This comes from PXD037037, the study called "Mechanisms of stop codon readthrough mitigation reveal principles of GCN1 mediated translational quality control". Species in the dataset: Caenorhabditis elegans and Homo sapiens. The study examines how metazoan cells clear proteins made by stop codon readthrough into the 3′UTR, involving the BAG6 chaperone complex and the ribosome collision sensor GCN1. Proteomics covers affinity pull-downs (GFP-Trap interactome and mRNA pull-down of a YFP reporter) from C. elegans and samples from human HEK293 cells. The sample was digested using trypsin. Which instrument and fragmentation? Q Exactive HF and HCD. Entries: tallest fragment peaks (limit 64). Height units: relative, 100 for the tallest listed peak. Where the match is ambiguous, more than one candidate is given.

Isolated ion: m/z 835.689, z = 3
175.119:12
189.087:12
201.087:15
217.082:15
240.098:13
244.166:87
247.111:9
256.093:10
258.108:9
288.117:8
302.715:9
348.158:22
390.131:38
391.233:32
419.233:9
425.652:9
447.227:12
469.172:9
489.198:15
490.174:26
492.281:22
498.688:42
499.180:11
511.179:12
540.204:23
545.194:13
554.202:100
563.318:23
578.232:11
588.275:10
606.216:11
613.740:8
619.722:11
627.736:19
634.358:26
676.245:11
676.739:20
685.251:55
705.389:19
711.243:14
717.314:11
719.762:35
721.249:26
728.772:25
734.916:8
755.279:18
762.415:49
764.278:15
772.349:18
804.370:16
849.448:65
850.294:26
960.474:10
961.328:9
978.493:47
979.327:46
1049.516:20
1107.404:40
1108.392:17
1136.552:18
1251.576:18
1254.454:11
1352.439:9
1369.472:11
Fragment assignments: 244.17 y2; 391.23 y3; 492.28 y4; 563.32 y5; 634.36 y6; 705.39 y7; 762.42 y8; 849.45 y9; 978.49 y10; 1049.52 y11; 1136.55 y12; 1251.58 y13; 217.08 b2; 469.17 b4; 606.22 b5; 721.25 b6; 850.29 b7; 425.65 b7++; 979.33 b8; 490.17 b8++; 1107.40 b9; 554.20 b9++; 1254.45 b10; 627.74 b10++; 1369.47 b11; 685.25 b11++; 728.77 b12++; 764.28 b13++; 960.47 y10-H2O; 961.33 b8-H2O; 545.19 b9-H2O++; 1352.44 b11-NH3; 676.25 b11-H2O++; 676.74 b11-NH3++; 719.76 b12-H2O++; 755.28 b13-H2O++; 189.09 a2; 578.23 a5; 201.09 int(AE); 240.10 int(EQ-H2O); 258.11 int(EQ); 288.12 int(SAE); 511.18 int(HDEE)
Best hit: SEDHHDEEQFDSAESGAAATFPK, confident, 99%
Chemical formula: C105H149N29O43
Calculated mass: 2504.0364 Da
Bond coverage: 19 of 22
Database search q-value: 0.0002
Organism: Caenorhabditis elegans
Precursor neutral mass: 2504.045 Da